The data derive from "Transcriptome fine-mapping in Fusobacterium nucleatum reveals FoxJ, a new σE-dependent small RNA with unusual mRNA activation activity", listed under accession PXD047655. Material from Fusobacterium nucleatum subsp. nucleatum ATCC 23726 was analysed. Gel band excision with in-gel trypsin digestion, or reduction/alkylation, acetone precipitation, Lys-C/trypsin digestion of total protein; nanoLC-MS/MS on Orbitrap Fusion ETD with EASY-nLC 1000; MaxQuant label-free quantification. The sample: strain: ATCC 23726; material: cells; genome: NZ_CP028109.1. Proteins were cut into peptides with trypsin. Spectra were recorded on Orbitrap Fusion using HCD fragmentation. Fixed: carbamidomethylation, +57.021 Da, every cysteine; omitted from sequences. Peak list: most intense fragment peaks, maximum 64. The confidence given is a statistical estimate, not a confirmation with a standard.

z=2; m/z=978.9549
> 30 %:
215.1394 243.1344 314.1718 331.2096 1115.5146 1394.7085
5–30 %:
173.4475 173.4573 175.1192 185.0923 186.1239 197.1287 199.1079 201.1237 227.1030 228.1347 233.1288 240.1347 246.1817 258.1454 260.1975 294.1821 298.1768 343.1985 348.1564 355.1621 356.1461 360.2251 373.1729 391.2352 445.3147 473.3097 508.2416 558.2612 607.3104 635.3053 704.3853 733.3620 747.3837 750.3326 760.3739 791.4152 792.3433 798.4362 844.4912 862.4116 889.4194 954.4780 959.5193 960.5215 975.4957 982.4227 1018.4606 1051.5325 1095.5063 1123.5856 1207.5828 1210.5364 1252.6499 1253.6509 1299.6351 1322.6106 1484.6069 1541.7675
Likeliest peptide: KEDYVDTMLDCNINVK (0.99)
Calculated monoisotopic mass: 1955.8969 Da | Precursor mass error: -0.8 ppm | Share of listed intensity explained: 24% | Backbone bonds with an ion: 10 of 15 | Protein: Transporter, small conductance mechanosensitive ion channel MscS family protein (HMPREF0397_0262, D5RAM7) | Residues whose order the peaks leave open: K1-E2, Y4-V5, T7-M8, C11-N12, V15-K16
Peak annotations:
mz,ion
246.1817,y2 +VK
360.2251,y3 +N
473.3097,y4 +I
747.3837,y6 +CN
862.4116,y7 +D
975.4957,y8 +L
1207.5828,y10 +TM
1322.6106,y11 +D
258.1454,b2 +KE
373.1729,b3 +D
635.3053,b5 +YV
750.3326,b6 +D
982.4227,b8 +TM
1095.5063,b9 +L
1210.5364,b10 +D
1484.6069,b12 +CN
343.1985,y3-NH3
240.1347,b2-H2O
355.1621,b3-H2O
356.1461,b3-NH3
607.3104,a5